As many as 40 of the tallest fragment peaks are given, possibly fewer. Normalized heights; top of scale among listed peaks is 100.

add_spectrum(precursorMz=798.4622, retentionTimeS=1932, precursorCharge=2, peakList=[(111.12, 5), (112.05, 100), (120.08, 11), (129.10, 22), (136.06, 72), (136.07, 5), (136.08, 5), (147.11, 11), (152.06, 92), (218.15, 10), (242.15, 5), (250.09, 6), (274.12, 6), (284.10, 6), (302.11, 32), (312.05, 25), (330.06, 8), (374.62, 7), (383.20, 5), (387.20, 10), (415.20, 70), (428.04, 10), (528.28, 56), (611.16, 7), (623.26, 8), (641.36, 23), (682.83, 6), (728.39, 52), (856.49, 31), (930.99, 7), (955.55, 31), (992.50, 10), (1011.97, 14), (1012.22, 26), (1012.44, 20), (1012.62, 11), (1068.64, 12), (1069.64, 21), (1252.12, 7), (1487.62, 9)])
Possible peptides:
1) (fo)-SWLLLVKPEAAAAAK	90%
PTMs: formylation on the N-terminus | Elemental formula: C75H122N18O20 | Error: +1.0 ppm | Backbone bonds with an ion: 8 of 14 | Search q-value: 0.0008 | Protein match: Peptidase, M16 family (CCNA_02721, A0A0H3CCX1) | Protein positions: 962-976 | Organism: Caulobacter vibrioides | Residues the ladder does not order: S1-W2, P8-A13
Ion assignments: y(1) (147.11), y(2) (218.15), y(8) (728.39), y(9) (856.49), y(10) (955.55), y(11) (1068.64), b(2) (302.11), b(3) (415.20), b(4) (528.28), b(5) (641.36), y(1)-H2O (129.10), b(2)-H2O (284.10), a(2) (274.12), a(3) (387.20)

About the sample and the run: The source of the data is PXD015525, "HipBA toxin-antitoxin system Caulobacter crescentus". Taxon: Caulobacter vibrioides NA1000. Sample conditions: strain: NA1000; material: cells; genotype: wild type; time: exponential phase; medium: PYE; extract: SCX fraction, IMAC phosphopeptide enrichment. Digested with trypsin. Which instrument and fragmentation? Q Exactive and HCD.